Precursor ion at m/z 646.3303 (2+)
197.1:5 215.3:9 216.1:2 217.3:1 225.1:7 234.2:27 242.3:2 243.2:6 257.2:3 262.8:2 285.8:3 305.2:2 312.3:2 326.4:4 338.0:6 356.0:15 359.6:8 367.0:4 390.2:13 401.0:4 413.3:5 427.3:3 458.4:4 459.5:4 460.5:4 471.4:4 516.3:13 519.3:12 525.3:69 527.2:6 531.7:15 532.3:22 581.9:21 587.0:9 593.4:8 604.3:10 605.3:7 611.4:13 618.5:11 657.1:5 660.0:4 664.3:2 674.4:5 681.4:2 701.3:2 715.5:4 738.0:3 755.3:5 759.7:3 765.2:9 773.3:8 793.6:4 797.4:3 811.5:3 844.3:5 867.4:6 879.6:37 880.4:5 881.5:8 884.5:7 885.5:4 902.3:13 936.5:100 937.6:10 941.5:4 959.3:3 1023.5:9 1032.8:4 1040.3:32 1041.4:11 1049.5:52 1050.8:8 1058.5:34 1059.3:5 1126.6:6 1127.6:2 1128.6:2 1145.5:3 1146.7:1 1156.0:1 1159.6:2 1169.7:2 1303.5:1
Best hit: (ac)-SLLGNM(ox)VEGVSK (confidence 0.80)
Precursor neutral mass: 1290.646 Da
Peak assignments: {"y2": 234.2, "y4": 390.2, "y5": 519.3, "y6": 618.5, "y7": 765.2, "y8": 879.6, "y9": 936.5, "y10": 1049.5, "y10^2": 525.3, "y11^2": 581.9, "b2": 243.2, "b3": 356.0, "b4": 413.3, "b5": 527.2, "b6": 674.4, "b7": 773.3, "b8": 902.3, "b9": 959.3, "b10": 1058.5, "y10-H2O^2": 516.3, "b2-H2O": 225.1, "b7-H2O": 755.3, "b8-H2O": 884.5, "b9-H2O": 941.5, "b11-NH3": 1128.6, "a2": 215.3, "y8 iso1": 880.4, "y9 iso1": 937.6, "b10 iso1": 1059.3}

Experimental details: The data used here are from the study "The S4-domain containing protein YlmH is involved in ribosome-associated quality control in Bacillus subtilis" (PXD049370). Taxon: Bacillus subtilis subsp. subtilis str. 168. Recorded for this sample: strain: 168; material: cells; medium: LB; extract: anti-FLAG affinity pull-down, in-gel tryptic digest. The digesting enzyme was trypsin. The mass spectrometer used for acquisition was Q Exactive Plus. Fragment masses are of low resolution, good to about 0.5 m/z.